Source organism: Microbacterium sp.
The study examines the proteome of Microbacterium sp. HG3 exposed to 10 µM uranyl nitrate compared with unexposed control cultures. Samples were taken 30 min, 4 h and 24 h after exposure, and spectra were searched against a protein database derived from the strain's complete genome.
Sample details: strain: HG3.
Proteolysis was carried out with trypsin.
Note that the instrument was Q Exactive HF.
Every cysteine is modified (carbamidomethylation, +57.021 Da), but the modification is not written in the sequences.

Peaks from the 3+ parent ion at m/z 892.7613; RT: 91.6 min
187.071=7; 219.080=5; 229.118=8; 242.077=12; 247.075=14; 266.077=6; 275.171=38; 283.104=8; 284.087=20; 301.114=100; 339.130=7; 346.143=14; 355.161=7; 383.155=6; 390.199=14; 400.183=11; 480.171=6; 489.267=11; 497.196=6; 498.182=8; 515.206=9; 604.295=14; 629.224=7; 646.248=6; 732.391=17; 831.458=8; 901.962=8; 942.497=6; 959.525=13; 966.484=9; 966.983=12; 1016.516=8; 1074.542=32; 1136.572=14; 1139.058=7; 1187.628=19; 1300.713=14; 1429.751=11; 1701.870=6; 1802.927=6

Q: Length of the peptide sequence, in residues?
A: 25 residues in total.

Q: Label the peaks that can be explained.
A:
- 275.171: y3
- 390.199: y4
- 489.267: y5
- 604.295: y6
- 732.391: y7
- 831.458: y8
- 959.525: y9
- 1074.542: y10
- 1187.628: y11
- 1300.713: y12
- 1429.751: y13
- 1701.870: y16
- 1802.927: y17
- 901.962: y17++
- 966.484: y18++
- 1139.058: y21++
- 301.114: b3
- 400.183: b4
- 515.206: b5
- 646.248: b6
- 942.497: y9-NH3
- 283.104: b3-H2O
- 284.087: b3-NH3
- 383.155: b4-NH3
- 497.196: b5-H2O
- 498.182: b5-NH3
- 629.224: b6-NH3
- 187.071: int(GE)
- 219.080: int(DM-CO)
- 229.118: int(EV)
- 247.075: int(DM)
- 346.143: int(VDM)
- 966.983: y18++ 13C

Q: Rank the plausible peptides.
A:
  NGEVDMVETGSQELIDQVKDVDGAK (confident, 99%)

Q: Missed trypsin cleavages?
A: The peptide has 1, after K19.

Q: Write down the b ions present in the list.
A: b3, b4, b5 and b6.